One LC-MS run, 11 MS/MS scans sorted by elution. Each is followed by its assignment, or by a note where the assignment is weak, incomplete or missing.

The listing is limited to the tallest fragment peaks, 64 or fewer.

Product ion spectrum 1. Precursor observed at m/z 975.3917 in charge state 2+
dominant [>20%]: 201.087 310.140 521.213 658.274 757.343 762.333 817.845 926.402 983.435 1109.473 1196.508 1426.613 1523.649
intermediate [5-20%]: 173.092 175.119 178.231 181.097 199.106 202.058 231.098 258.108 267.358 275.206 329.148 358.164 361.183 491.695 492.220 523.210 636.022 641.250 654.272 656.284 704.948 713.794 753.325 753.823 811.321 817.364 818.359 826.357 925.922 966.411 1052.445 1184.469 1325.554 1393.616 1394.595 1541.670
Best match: AEQPTESGS[Phospho]PEVHC[Carbamidomethyl]GER - firm
Modifications: phosphorylation on S9 and carbamidomethylation on C14
Neutral mass: 1948.769 Da
Stretches of unproven order: A1-E2, P4-E6, S7-S9, P10-E11, G15-E16
Assigned peaks: 173.092: a2, 175.119: y1, 181.097: internal PT-H2O, 199.106: internal PT, 201.087: b2, 231.098: internal TE, 258.108: internal EQ, 329.148: b3, 361.183: y3, 492.220: y8 2+, 521.213: y4, 641.250: y5-NH3, 656.284: b6, 658.274: y5, 757.343: y6, 762.333: y14-H3PO4 2+, 811.321: y14 2+, 826.357: y15-H3PO4 2+, 926.402: precursor-H3PO4 2+, 966.411: b10-H3PO4, 983.435: y8, 1052.445: y9-H3PO4, 1109.473: y10-H3PO4, 1196.508: y11-H3PO4, 1325.554: y12-H3PO4, 1426.613: y13-H3PO4, 1523.649: y14-H3PO4

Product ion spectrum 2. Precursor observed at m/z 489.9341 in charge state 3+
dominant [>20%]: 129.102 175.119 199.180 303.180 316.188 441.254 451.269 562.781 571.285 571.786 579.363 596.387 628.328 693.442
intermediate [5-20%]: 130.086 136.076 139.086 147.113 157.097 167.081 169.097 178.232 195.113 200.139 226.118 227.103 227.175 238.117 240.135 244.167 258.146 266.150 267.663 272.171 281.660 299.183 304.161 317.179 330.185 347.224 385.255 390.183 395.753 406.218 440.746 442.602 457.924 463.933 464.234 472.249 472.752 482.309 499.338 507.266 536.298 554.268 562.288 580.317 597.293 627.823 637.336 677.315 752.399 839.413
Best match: RAAPTT[Phospho]PPPPVKR - fair; alternatively RAAPT[Phospho]TPPPPVKR - speculative
Neutral mass: 1466.780 Da
Assigned peaks for the first candidate: 175.119: y1, 240.135: b5-H2O 2+, 299.183: b3, 347.224: y6 2+, 385.255: y3-NH3, 395.753: y7 2+, 482.309: y4-NH3, 499.338: y4, 579.363: y5-NH3, 580.317: b6-H3PO4, 596.387: y5, 693.442: y6

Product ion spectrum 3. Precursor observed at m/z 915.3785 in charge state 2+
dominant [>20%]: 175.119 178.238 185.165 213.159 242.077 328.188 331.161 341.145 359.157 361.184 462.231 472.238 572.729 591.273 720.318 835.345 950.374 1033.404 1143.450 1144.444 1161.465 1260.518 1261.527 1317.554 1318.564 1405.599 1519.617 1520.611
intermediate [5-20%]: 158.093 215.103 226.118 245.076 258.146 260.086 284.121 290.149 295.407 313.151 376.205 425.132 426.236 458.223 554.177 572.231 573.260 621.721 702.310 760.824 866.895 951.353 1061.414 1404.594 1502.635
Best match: IVDSGVQT[Phospho]DDEETADR - firm
Modifications: phosphorylation on T8
Neutral mass: 1828.742 Da
Stretches of unproven order: I1-V2, S4-G5, V6-T8
Assigned peaks: 158.093: y1-NH3, 175.119: y1, 185.165: a2, 213.159: b2, 215.103: internal VD, 242.077: internal DSG-H2O, 245.076: internal DE, 260.086: internal DSG, 290.149: y2, 328.188: b3, 359.157: internal VDSG, 361.184: y3, 462.231: y4, 472.238: b5, 573.260: y5-H2O, 591.273: y5, 621.721: y10-NH3 2+, 702.310: y6-H2O, 720.318: y6, 835.345: y7, 950.374: y8, 1033.404: y9-H3PO4, 1161.465: y10-H3PO4, 1260.518: y11-H3PO4, 1261.527: y11-H3PO4 13C, 1317.554: y12-H3PO4, 1318.564: y12-H3PO4 13C, 1404.594: y13-H3PO4, 1519.617: y14-H3PO4

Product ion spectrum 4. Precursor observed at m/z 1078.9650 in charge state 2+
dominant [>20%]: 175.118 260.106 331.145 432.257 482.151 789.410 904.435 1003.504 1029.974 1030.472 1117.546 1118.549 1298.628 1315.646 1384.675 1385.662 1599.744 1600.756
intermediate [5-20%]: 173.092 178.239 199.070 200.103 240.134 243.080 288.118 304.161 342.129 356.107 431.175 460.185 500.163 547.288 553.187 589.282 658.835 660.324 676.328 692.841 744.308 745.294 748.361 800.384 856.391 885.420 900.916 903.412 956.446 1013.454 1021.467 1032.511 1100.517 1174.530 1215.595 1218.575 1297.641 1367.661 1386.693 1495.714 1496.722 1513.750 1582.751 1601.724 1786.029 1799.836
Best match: MQAESQS[Phospho]PTNVDLEDKER - firm
Modifications: phosphorylation on S7
Neutral mass: 2155.915 Da
Stretches of unproven order: M1-Q2, S5-S7, P8-T9
Assigned peaks: 175.118: y1, 200.103: internal QA, 243.080: b2-NH3, 260.106: b2, 288.118: internal AES, 304.161: y2, 331.145: b3, 432.257: y3, 460.185: b4, 547.288: y4, 676.328: y5, 692.841: y12-H3PO4 2+, 789.410: y6, 800.384: y14-H3PO4 2+, 904.435: y7, 1003.504: y8, 1029.974: precursor-H3PO4 2+, 1030.472: precursor-H3PO4 2+ 13C, 1100.517: y9-NH3, 1117.546: y9, 1118.549: y9 13C, 1297.641: y11-H2O, 1298.628: y11-NH3, 1315.646: y11, 1384.675: y12-H3PO4, 1599.744: y14-H3PO4, 1600.756: y14-H3PO4 13C, 1799.836: y16-H3PO4

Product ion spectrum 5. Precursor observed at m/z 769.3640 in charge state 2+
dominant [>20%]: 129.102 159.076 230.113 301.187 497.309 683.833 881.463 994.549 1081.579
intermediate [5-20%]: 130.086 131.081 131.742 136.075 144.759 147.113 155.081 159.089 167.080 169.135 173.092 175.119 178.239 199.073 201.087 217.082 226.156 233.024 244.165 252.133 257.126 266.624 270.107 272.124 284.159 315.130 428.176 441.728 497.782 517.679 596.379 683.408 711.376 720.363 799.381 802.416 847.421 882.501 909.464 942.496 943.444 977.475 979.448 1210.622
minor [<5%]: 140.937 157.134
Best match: SAAESIS[Phospho]ESVPVGPK - firm
Modifications: phosphorylation on S7
Neutral mass: 1536.713 Da
Stretches of unproven order: S1-A2, E4-I6, S7-E8, P11-V12
Assigned peaks: 129.102: y1-H2O, 130.086: y1-NH3, 131.081: a2, 147.113: y1, 155.081: internal GP, 159.076: b2, 173.092: internal AE-CO, 199.073: internal ES-H2O, 201.087: internal AE, 217.082: internal ES, 226.156: y2-H2O, 230.113: b3, 244.165: y2, 272.124: internal AAE, 284.159: y3-NH3, 301.187: y3, 428.176: b5-H2O, 497.309: y5, 497.782: y10-H3PO4 2+, 596.379: y6, 683.408: y7, 943.444: b10-H3PO4, 979.448: y9, 994.549: y10-H3PO4, 1081.579: y11-H3PO4, 1210.622: y12-H3PO4

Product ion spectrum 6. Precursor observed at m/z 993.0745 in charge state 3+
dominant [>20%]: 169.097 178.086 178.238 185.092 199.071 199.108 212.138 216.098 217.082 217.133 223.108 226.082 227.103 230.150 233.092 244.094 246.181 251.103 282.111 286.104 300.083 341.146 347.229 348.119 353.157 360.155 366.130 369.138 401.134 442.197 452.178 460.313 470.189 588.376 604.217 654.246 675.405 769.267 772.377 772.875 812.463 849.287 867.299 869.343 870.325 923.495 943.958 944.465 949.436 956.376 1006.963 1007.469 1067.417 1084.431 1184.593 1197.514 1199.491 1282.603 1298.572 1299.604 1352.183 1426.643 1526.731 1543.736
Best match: YSDTTDS[Phospho]DPENEPFDEDQHSQITKV - fair; alternatively YSDTT[Phospho]DSDPENEPFDEDQHSQITKV - speculative; alternatively YSDT[Phospho]TDSDPENEPFDEDQHSQITKV - speculative
Neutral mass: 2976.202 Da
Assigned peaks for the first candidate: 223.108: a2, 233.092: b2-H2O, 246.181: y2, 251.103: b2, 341.146: internal PEN, 347.229: y3, 348.119: b3-H2O, 353.157: internal QHS, 360.155: internal PFD, 366.130: b3, 460.313: y4, 470.189: internal PENE, 588.376: y5, 675.405: y6, 772.377: y13 2+, 772.875: y13 2+ 13C, 812.463: y7, 867.299: b8-H3PO4, 923.495: y8-NH3, 949.436: y16-H2O 2+, 1006.963: y17 2+, 1007.469: y17 2+ 13C, 1184.593: y10, 1282.603: y11-NH3, 1543.736: y13

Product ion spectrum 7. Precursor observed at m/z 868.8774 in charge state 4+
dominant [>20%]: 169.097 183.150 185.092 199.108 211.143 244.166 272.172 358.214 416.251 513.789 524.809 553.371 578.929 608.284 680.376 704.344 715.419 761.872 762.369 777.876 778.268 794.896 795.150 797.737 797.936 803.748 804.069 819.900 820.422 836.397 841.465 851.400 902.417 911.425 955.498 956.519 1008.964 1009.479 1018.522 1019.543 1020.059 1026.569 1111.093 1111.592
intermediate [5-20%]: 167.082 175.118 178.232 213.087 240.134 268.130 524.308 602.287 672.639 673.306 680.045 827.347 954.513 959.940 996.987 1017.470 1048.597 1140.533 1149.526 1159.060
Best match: SS[Phospho]S[Phospho]PTSHWKPLAPDPSDDEHDPVDSISRPR - speculative; alternatively S[Phospho]SS[Phospho]PTSHWKPLAPDPSDDEHDPVDSISRPR - speculative; alternatively SSS[Phospho]PTS[Phospho]HWKPLAPDPSDDEHDPVDSISRPR - speculative; alternatively SSS[Phospho]PT[Phospho]SHWKPLAPDPSDDEHDPVDSISRPR - speculative
Neutral mass: 3471.480 Da
Assigned peaks for the first candidate: 175.118: y1, 272.172: y2, 358.214: y6 2+, 513.789: y9 2+, 704.344: y12 2+, 715.419: y6, 761.872: y13 2+, 762.369: y13 2+ 13C, 902.417: y16-H2O 2+, 911.425: y16 2+, 959.940: y17-H2O 2+, 1008.964: y18-NH3 2+, 1017.470: y18 2+, 1026.569: y9, 1149.526: y21-NH3 2+

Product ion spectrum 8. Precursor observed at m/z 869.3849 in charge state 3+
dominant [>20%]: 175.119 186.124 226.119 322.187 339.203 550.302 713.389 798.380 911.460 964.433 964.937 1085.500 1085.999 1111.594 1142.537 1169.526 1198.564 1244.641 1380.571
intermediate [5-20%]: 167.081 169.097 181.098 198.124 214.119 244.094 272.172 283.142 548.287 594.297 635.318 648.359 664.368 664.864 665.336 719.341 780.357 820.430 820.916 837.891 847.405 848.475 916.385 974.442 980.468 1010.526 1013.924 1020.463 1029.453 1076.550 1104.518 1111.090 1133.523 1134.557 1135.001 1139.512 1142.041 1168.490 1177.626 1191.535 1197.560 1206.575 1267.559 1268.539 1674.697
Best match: NVTES[Phospho]SSFSGGDNPHVLYSPEFR - speculative; alternatively NVTESS[Phospho]SFSGGDNPHVLYSPEFR - speculative; alternatively NVT[Phospho]ESSSFSGGDNPHVLYSPEFR - speculative; alternatively NVTESSS[Phospho]FSGGDNPHVLYSPEFR - speculative
Neutral mass: 2605.133 Da
Assigned peaks for the first candidate: 175.119: y1, 186.124: a2, 214.119: b2, 226.119: y3 2+, 322.187: y2, 548.287: y4, 635.318: y5, 780.357: y6-H2O, 798.380: y6, 837.891: y15 2+, 911.460: y7, 1010.526: y8, 1029.453: b20-H3PO4 2+, 1197.560: y22-H3PO4 2+, 1244.641: y10

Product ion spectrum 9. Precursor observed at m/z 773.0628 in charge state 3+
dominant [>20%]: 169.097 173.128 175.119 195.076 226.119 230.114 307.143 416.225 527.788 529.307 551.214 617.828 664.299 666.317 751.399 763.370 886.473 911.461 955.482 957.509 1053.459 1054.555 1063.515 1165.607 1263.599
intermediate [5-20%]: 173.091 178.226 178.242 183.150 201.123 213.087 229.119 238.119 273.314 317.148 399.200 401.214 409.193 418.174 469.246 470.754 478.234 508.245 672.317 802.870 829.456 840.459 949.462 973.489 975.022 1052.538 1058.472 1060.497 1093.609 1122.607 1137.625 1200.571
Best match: LRLEAS[Phospho]TSDPLPAGGGSVLPGSR - tentative; alternatively LRLEASTS[Phospho]DPLPAGGGSVLPGSR - speculative; alternatively LRLEAST[Phospho]SDPLPAGGGSVLPGSR - speculative
Neutral mass: 2316.167 Da
Assigned peaks for the first candidate: 169.097: internal PA, 175.119: y1, 213.087: internal DP, 226.119: internal PAG, 399.200: y4-NH3, 416.225: y4, 527.788: y12 2+, 529.307: y5, 672.317: b12-NH3 2+, 829.456: y9, 840.459: b8-H3PO4, 886.473: y10, 955.482: b9-H3PO4, 957.509: y11, 1052.538: b10-H3PO4, 1053.459: b9, 1054.555: y12, 1063.515: b22-NH3 2+, 1165.607: b11-H3PO4, 1263.599: b11

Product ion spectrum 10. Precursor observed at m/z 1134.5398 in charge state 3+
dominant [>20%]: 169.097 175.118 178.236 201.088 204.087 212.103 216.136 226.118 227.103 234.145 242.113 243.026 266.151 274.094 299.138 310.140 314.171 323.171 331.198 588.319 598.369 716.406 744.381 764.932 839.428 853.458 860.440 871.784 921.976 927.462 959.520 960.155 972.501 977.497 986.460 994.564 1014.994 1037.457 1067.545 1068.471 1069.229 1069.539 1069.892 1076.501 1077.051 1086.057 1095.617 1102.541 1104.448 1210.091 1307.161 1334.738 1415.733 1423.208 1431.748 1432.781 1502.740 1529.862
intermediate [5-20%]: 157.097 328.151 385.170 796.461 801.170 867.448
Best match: SPGAFDMSGVGGSLAESVGS[Phospho]PPPAATPTPTPPTRK - speculative; alternatively S[Phospho]PGAFDMSGVGGSLAESVGSPPPAATPTPTPPTRK - speculative; alternatively SPGAFDMSGVGGSLAES[Phospho]VGSPPPAATPTPTPPTRK - speculative; alternatively SPGAFDMS[Phospho]GVGGSLAESVGSPPPAATPTPTPPTRK - speculative
Neutral mass: 3400.598 Da
Assigned peaks for the first candidate: 157.097: a2, 242.113: b3, 598.369: y5, 716.406: y14 2+, 764.932: y15 2+, 796.461: y7, 839.428: y16-H2O 2+, 994.564: y9, 1095.617: y10, 1334.738: y13

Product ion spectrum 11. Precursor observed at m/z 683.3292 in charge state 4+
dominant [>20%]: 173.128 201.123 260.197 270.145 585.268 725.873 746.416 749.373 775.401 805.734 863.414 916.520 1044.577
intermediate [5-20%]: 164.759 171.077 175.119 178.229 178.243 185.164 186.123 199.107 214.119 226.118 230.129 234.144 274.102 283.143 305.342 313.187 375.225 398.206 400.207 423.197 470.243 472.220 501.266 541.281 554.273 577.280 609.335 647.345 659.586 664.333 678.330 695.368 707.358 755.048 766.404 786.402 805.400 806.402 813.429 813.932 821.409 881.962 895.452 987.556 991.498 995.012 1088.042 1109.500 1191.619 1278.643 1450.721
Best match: SLS[Phospho]TSGESLYHVLGLDKNATSDDIK - tentative; alternatively SLSTS[Phospho]GESLYHVLGLDKNATSDDIK - speculative; alternatively SLST[Phospho]SGESLYHVLGLDKNATSDDIK - speculative
Neutral mass: 2729.288 Da
Assigned peaks for the first candidate: 173.128: a2, 201.123: b2, 260.197: y2, 270.145: b3-H3PO4, 274.102: internal SGE, 375.225: y3, 423.197: y8-H2O 2+, 577.280: y5, 678.330: y6, 695.368: y13 2+, 707.358: b14-H3PO4 2+, 749.373: y7, 813.429: y15 2+, 813.932: y15 2+ 13C, 821.409: b16-H3PO4 2+, 863.414: y8, 991.498: y9, 995.012: y18 2+, 1088.042: y20 2+
Likely also present: TSVNVVGDSFGAGIVYHLSK, 3+, precursor 684.02. Ions: 234.144: y2, 501.266: b5, 746.416: y6, 916.520: y8, 987.556: y9, 1044.577: y10

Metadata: Sample: Mus musculus. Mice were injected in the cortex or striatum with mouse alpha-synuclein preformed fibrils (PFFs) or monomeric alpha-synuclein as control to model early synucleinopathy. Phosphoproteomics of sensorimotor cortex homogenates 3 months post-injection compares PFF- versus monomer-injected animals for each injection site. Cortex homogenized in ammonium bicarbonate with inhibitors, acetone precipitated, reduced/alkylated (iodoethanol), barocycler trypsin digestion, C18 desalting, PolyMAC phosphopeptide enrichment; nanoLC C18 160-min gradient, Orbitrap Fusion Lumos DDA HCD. Protein digestion was performed with trypsin. Which instrument and fragmentation? Orbitrap Fusion Lumos and HCD.